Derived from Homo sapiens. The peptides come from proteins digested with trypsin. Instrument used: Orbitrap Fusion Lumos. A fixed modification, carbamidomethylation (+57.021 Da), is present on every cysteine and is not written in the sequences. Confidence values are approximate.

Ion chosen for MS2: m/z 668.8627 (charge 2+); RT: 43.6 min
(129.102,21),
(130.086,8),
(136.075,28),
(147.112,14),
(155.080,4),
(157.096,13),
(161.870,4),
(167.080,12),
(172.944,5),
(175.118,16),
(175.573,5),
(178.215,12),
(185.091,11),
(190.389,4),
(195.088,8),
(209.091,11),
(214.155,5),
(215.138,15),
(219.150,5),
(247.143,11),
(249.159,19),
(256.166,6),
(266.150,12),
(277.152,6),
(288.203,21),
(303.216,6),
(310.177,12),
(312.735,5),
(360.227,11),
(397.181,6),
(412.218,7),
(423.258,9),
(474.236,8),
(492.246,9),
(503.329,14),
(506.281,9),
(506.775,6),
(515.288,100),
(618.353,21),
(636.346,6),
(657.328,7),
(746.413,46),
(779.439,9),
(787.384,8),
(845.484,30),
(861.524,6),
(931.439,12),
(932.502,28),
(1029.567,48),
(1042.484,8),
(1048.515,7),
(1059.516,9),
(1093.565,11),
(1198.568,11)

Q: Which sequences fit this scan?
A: (pyro)-QPVPSVQDTVRK
Confidence: secure

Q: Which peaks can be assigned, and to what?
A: y1 at 147.11, y2 at 303.22, y4 at 503.33, y5 at 618.35, y6 at 746.41, y7 at 845.48, y8 at 932.50, y9 at 1029.57, y9^2 at 515.29, b2 at 209.09, b5 at 492.25, y1-H2O at 129.10, y1-NH3 at 130.09, y9-H2O^2 at 506.28, y9-NH3^2 at 506.78, b5-H2O at 474.24, internal PS-CO at 157.10, internal PS-H2O at 167.08, internal PS at 185.09, internal PSVQ at 412.22